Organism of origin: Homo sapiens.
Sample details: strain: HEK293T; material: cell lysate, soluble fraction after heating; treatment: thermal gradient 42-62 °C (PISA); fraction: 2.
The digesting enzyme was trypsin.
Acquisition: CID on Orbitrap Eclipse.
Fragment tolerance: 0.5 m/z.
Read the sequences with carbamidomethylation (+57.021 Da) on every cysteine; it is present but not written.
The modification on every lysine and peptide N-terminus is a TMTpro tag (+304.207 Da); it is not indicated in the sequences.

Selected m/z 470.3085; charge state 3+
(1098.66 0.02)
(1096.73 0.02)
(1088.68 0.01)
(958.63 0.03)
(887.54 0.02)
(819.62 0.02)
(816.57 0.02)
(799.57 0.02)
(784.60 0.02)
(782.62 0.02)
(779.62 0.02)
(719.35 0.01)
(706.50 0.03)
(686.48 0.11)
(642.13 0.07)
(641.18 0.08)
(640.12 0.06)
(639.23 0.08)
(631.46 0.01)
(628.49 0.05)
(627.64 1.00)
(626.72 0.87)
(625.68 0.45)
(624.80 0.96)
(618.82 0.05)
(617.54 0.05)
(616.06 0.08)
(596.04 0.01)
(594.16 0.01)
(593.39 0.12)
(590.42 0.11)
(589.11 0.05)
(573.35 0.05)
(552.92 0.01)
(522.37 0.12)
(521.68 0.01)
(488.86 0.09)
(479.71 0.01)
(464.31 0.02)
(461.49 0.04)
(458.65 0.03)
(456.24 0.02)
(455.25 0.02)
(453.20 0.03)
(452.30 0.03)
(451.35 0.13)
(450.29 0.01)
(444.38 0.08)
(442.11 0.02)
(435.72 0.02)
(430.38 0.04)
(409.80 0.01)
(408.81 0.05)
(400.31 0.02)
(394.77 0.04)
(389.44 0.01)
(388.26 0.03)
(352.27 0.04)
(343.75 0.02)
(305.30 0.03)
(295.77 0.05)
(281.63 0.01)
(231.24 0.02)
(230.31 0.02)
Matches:
  RELLAAK [confident, 99%]
Bond coverage: 6 of 6
Order not fixed by the main ion series: none
Explained peaks: 231.24 b1^2, 295.77 b2^2, 352.27 b3^2, 408.81 b4^2, 444.38 b5^2, 451.35 y1, 452.30 y1 iso1, 461.49 b1, 522.37 y2, 573.35 b2-17, 590.42 b2, 593.39 y3, 686.48 b3-17, 706.50 y4, 799.57 b4-17, 816.57 b4, 819.62 y5, 887.54 b5, 958.63 b6